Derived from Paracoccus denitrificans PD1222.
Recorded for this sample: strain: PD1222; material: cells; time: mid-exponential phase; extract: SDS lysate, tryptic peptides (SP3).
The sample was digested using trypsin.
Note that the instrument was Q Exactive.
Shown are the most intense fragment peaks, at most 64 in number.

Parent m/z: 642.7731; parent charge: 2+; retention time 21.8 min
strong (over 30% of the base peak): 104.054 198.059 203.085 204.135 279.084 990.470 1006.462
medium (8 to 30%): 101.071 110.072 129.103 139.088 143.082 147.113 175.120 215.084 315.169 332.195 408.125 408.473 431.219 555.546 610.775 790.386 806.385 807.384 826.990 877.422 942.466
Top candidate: MM(ox)EAAQQM(ox)QGK (prob. 0.50) or M(ox)MEAAQQM(ox)QGK (prob. 0.45)
From protein: Nucleoid-associated protein Pden_3648 (Pden_3648, A1B871)
Taxon: Paracoccus denitrificans
Precursor neutral mass: 1283.532 Da
Fragment assignments, taking the likeliest candidate: 101.071 = imm(Q); 104.054 = imm(M); 129.103 = y1-H2O+; 143.082 = AA internal; 147.113 = y1+; 204.135 = y2+; 215.084 = b2-CH4SO+; 279.084 = b2+; 315.169 = y3-NH3+; 332.195 = y3+; 408.125 = b3+; 610.775 = prec-CH4SO++; 806.385 = y7+; 807.384 = y7+ 13C; 877.422 = y8+; 942.466 = y9-CH4SO+; 1006.462 = y9+